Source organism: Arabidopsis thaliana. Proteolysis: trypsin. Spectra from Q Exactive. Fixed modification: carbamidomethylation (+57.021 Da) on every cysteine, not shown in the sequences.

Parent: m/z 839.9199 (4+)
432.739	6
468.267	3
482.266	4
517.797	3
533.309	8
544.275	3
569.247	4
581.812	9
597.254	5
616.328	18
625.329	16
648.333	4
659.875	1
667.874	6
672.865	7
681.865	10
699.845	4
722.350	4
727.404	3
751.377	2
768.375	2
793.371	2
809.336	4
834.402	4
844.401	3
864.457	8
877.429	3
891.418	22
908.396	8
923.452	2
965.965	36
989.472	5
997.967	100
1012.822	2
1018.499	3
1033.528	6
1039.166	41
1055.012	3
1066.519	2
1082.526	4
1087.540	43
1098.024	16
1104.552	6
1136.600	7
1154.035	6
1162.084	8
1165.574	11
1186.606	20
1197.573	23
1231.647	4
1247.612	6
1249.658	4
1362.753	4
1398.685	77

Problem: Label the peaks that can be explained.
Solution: 533.309 -> y5, 648.333 -> y6 +D, 834.402 -> y8 +GE, 891.418 -> y9 +G, 1087.540 -> y11 +PV, 544.275 -> y11^2, 1186.606 -> y12 +V, 1398.685 -> y14 +PD, 699.845 -> y14^2, 768.375 -> y15^2 +H, 997.967 -> y19^2, 1098.024 -> y21^2 +SI, 1197.573 -> y23^2 +AQ, 877.429 -> y25^3 +HV, 1039.166 -> y29^3, 727.404 -> b6, 864.457 -> b7 +H, 432.739 -> b7^2, 482.266 -> b8^2 +V, 581.812 -> b10^2 +AQ, 1249.658 -> b11 +S, 625.329 -> b11^2, 1362.753 -> b12 +I, 681.865 -> b12^2, 965.965 -> y19-64^2, 1165.574 -> y23-64^2, 1231.647 -> b11-18, 616.328 -> b11-18^2, 672.865 -> b12-18^2

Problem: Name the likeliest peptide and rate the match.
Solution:
- LKDELQHVAQSIPNM(ox)THPDVPVGGEDSSAIR, 0.99

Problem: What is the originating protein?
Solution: Serine--tRNA ligase, chloroplastic/mitochondrial (OVA7, Q8RWT8), residues 168 to 198; it is shared, with other genes numbering 5.